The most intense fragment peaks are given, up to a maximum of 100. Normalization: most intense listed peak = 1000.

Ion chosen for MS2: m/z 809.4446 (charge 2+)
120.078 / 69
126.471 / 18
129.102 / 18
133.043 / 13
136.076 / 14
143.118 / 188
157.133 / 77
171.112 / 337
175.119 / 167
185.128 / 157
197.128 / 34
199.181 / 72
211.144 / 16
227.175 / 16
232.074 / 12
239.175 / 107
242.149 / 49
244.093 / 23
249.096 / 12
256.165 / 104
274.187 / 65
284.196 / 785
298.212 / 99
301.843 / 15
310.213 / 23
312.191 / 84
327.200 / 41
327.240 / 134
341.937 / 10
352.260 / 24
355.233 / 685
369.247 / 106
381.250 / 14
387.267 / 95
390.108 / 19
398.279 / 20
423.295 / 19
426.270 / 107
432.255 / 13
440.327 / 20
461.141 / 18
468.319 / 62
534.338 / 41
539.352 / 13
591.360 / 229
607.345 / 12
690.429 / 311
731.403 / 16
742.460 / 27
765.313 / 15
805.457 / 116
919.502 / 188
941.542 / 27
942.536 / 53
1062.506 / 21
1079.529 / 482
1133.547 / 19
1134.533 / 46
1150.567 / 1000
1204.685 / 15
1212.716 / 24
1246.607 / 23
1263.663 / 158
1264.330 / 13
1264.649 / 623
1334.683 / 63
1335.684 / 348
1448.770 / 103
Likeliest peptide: AVLAIAC[Carbamidomethyl]NDVGFLVR
ID confidence: firm, 99%
Modifications: carbamidomethylation on C7 | Formula: C72H120N20O20S | Theoretical neutral mass: 1616.8708 Da | Mass error: +2.3 ppm | Bond coverage: 13 of 14 | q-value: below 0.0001
Peak annotations: [(175.119, "y1"), (274.187, "y2"), (387.267, "y3"), (534.338, "y4"), (591.360, "y5"), (690.429, "y6"), (805.457, "y7"), (919.502, "y8"), (1079.529, "y9"), (1150.567, "y10"), (1334.683, "y12"), (171.112, "b2"), (284.196, "b3"), (355.233, "b4"), (468.319, "b5"), (539.352, "b6"), (1062.506, "y9-NH3"), (1133.547, "y10-NH3"), (143.118, "a2"), (327.240, "a4"), (157.133, "internal LA-CO"), (185.128, "internal LA"), (232.074, "internal AC[Carbamidomethyl]"), (256.165, "internal AIA"), (298.212, "internal LAI"), (369.247, "internal LAIA"), (390.108, "internal C[Carbamidomethyl]ND"), (461.141, "internal AC[Carbamidomethyl]ND"), (120.078, "F immonium"), (133.043, "C(cam) immonium")]

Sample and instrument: The sample analysed here came from Sordaria macrospora. Conditions of this sample: strain: R19027 (wild type); genotype: wild type; genome: PRJNA391581; material: mycelium; time: 7 days; medium: BMM liquid medium; method: trypsin digestion, pH 8. Proteolysis: trypsin.